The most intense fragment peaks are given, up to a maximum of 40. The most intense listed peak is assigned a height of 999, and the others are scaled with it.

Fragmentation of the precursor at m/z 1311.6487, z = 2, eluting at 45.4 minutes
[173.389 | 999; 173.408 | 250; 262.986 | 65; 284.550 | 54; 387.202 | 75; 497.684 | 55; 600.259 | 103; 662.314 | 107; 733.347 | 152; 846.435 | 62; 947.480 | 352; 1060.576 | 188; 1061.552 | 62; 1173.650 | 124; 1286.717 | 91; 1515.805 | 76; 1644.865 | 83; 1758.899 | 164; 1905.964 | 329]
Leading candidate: NTDSSIVFNENDLLITLASSTPDR
Posterior probability: 0.99
Modified residues: none; Theoretical neutral mass: 2621.2821 Da; Error: +0.3 ppm; Backbone bonds with an ion: 12 of 23; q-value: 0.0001; Protein match: Nucleotide-binding protein FEAC_04310 (FEAC_04310, A0A0D8FYQ6); Position in protein: 34-57; Species: Ferrimicrobium acidiphilum; Observed mass: 2621.283 Da; Stretches of unproven order: N1-V7, N11-D12, S19-T21, P22-R24
Peak identities:
[173.389 | 999 <n/a>; 173.408 | 250 <n/a>; 262.986 | 65 <n/a>; 284.550 | 54 <n/a>; 387.202 | 75 <y3>; 497.684 | 55 <n/a>; 600.259 | 103 <b6-H2O>; 662.314 | 107 <y6>; 733.347 | 152 <y7>; 846.435 | 62 <y8>; 947.480 | 352 <y9>; 1060.576 | 188 <y10>; 1061.552 | 62 <n/a>; 1173.650 | 124 <y11>; 1286.717 | 91 <y12>; 1515.805 | 76 <y14>; 1644.865 | 83 <y15>; 1758.899 | 164 <y16>; 1905.964 | 329 <y17>]

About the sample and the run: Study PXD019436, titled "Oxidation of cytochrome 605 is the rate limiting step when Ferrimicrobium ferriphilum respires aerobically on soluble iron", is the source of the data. The analysed material came from Ferrimicrobium acidiphilum DSM 19497. Sample conditions: run type: fraction series; strain: DSM 19497; material: cells; fraction: basic reverse phase fraction 11. Digestion of the proteins employed trypsin. Mass spectrometer Orbitrap Fusion, fragmentation HCD.